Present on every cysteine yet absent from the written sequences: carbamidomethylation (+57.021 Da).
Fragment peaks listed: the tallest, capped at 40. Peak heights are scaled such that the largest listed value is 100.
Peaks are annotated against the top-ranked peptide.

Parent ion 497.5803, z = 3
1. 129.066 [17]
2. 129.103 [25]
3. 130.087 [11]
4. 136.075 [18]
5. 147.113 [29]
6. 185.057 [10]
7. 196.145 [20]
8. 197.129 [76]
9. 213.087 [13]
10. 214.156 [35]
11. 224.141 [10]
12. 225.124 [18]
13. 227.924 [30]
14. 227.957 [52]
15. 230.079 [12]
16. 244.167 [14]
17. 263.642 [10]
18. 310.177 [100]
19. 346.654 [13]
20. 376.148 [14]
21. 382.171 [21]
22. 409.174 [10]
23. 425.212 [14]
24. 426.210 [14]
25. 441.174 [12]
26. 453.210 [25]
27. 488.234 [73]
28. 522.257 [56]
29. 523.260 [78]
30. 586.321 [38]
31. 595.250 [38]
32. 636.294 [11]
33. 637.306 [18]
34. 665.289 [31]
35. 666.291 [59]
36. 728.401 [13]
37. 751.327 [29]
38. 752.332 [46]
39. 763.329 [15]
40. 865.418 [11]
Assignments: [(147.113, "y1 +K"), (244.167, "y2 +P"), (586.321, "y6"), (728.401, "y8 +AA"), (441.174, "b4"), (595.250, "b6 +PG"), (346.654, "b7²⁺ +P"), (763.329, "b8 +A"), (382.171, "b8²⁺"), (453.210, "b10²⁺ +AA"), (129.103, "y1-H2O"), (130.087, "y1-NH3")]
Sequences that fit: {"HSDTPGPAAAPTGSPK": "fairly confident"}
Mods: none | Calculated monoisotopic mass: 1489.7161 Da | Precursor mass error: +2.0 ppm | Share of listed intensity explained: 22% | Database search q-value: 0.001 | Observed mass: 1489.719 Da | Order not fixed by the main ion series: H1-T4, P5-G6, P11-S14

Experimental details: The study's record names Mus musculus and Heterocephalus glaber. Experimental condition: extract: in-gel tryptic digest. Digestion was done with trypsin. Recorded with HCD fragmentation (instrument: Orbitrap Exploris 480).